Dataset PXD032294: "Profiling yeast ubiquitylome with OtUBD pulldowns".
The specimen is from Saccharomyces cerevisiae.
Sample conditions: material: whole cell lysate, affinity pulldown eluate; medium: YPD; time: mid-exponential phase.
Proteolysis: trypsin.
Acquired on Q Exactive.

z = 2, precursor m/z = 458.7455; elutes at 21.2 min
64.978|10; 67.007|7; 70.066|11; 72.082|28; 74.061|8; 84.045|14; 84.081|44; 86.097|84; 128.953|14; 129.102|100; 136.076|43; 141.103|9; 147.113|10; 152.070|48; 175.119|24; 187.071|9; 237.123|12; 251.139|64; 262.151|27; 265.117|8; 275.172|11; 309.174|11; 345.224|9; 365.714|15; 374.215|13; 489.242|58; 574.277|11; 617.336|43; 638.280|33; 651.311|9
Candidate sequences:
1) ADIKDAQR, probability 99%
Mods: none
Calculated monoisotopic mass: 915.4774 Da
Precursor mass error: -1.0 ppm
Species: Saccharomyces cerevisiae
Observed mass: 915.476 Da
Order not fixed by the main ion series: A1-D2, A6-Q7
Peaks accounted for:
64.978|10 (?); 67.007|7 (?); 70.066|11 (?); 72.082|28 (?); 74.061|8 (?); 84.045|14 (imm(Q-NH3)); 84.081|44 (imm(K-NH3)); 86.097|84 (imm(L/I)); 128.953|14 (?); 129.102|100 (?); 136.076|43 (?); 141.103|9 (?); 147.113|10 (?); 152.070|48 (?); 175.119|24 (y1); 187.071|9 (b2); 237.123|12 (?); 251.139|64 (?); 262.151|27 (?); 265.117|8 (?); 275.172|11 (?); 309.174|11 (y5^2); 345.224|9 (?); 365.714|15 (y6^2); 374.215|13 (y3); 489.242|58 (y4); 574.277|11 (?); 617.336|43 (y5); 638.280|33 (?); 651.311|9 (?)